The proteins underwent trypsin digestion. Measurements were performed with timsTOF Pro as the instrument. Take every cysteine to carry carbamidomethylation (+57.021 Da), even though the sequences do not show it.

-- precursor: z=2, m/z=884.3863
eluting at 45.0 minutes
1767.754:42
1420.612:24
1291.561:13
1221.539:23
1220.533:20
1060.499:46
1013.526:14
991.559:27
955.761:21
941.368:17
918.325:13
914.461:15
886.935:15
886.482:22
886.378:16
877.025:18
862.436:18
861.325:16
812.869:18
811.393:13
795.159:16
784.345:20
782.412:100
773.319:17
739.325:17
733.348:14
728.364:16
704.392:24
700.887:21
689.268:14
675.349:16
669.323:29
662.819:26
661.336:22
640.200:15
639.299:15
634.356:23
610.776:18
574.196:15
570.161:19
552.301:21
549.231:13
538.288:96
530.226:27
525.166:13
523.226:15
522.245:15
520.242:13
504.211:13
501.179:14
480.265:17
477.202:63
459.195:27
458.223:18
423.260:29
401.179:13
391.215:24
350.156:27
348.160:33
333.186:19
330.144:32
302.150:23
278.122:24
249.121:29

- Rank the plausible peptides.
  EAFEACDYLMDYLK (very strong)

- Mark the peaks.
  b3-H2O at 330.144; b3 at 348.160; y3 at 423.260; b4 at 477.202; y8-NH3^2+ at 522.245; internal DYLM at 523.226; b5-H2O at 530.226; y4 at 538.288; y9^2+ at 610.776; y5 at 669.323; y6 at 782.412; y12^2+ at 784.345; y8 at 1060.499; y9 at 1220.533; y9 isotope at 1221.539; y10 at 1291.561; y11 at 1420.612; precursor at 1767.754

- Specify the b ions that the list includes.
  b3 and b4.

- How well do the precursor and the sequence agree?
  Theoretical m/z 884.3839; mass error +2.8 ppm.